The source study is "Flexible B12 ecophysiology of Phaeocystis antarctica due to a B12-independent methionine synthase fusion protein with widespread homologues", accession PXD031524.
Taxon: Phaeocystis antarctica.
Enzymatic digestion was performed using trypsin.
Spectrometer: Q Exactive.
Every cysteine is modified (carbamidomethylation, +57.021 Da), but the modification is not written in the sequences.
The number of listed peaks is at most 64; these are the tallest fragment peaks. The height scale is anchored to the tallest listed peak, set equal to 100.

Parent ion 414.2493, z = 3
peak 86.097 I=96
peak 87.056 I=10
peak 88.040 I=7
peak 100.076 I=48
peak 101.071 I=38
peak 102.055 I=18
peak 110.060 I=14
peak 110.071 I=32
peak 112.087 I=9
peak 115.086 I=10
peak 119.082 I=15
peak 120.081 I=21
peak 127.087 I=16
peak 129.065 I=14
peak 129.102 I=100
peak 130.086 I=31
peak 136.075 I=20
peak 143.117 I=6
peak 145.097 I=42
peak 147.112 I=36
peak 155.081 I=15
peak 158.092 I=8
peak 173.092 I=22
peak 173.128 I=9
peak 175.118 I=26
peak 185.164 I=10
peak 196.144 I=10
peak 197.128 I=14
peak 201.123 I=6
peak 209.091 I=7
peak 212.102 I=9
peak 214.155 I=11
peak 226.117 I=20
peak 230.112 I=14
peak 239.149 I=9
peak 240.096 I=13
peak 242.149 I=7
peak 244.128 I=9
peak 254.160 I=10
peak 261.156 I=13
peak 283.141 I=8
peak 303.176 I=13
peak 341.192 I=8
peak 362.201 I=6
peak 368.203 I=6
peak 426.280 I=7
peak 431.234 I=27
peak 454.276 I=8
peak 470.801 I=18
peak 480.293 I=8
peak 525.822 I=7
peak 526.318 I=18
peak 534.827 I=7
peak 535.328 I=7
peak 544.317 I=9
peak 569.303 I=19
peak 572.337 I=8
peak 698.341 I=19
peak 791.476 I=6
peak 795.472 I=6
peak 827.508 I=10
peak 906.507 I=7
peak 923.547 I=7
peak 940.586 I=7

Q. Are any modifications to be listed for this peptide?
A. No, there is none to report.

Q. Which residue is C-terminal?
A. Lysine (K).

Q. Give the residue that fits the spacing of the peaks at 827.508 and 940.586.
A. gap=113.078; residue=leucine or isoleucine (L/I); residue mass=113.084

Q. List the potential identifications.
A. ATQLVRPLTNK, confident

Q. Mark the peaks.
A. L/I immonium (86.097), N immonium (87.056), Q immonium (101.071), R-NH3 immonium (112.087), y_1-H2O (129.102), y_1-NH3 (130.086), a_2 (145.097), y_1 (147.112), b_2-H2O (155.081), b_2 (173.092), y_2-NH3 (244.128), y_2 (261.156), b_3-H2O (283.141), y_3 (362.201), y_8++ (470.801), y_9-H2O++ (525.822), y_9-NH3++ (526.318), y_9++ (534.827), y_9++ isotope (535.328), y_5 (572.337), y_7 (827.508), y_8 (940.586)

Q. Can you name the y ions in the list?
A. y1, y2, y3, y5, y7, y8 and y9.

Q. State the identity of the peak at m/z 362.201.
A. The ion y_3 accounts for m/z 362.201: the last 3 residues (TNK), charge 1+.

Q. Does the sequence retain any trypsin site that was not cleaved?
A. No missed cleavages.

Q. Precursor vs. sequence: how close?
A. -3.1 ppm, based on a calculated m/z of 414.2506.